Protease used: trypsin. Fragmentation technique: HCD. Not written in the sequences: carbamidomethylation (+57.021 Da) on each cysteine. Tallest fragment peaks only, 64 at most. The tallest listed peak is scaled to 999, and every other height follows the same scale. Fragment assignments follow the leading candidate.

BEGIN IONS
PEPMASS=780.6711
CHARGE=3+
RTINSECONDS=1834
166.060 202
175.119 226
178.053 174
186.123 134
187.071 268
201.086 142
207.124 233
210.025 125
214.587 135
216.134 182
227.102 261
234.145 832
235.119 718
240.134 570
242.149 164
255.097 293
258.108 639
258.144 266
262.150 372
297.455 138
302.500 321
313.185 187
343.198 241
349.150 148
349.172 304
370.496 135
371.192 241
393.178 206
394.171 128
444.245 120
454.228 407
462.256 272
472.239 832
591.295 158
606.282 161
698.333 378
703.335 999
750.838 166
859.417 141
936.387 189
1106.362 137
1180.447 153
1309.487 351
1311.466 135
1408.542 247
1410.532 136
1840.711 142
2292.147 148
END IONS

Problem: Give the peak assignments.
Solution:
- 234.145: y2
- 349.172: y3
- 462.256: y4
- 591.295: y5
- 936.387: y8
- 1180.447: y10
- 1309.487: y11
- 1408.542: y12
- 472.239: b4
- 698.333: b6
- 216.134: y2-H2O
- 444.245: y4-H2O
- 255.097: b2-H2O
- 454.228: b4-H2O

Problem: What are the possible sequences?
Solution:
1) (+42.01)-TEKAPEPHVEEDDDDELDSK | secure

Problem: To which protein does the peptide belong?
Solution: Rho GDP-dissociation inhibitor 2 (ARHGDIB, P52566), residues 2 to 21.

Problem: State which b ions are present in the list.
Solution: b4 and b6.

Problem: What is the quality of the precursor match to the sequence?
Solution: We calculate m/z 780.6714, so the error is -0.4 ppm.

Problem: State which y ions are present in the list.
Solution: y2, y3, y4, y5, y8, y10, y11 and y12.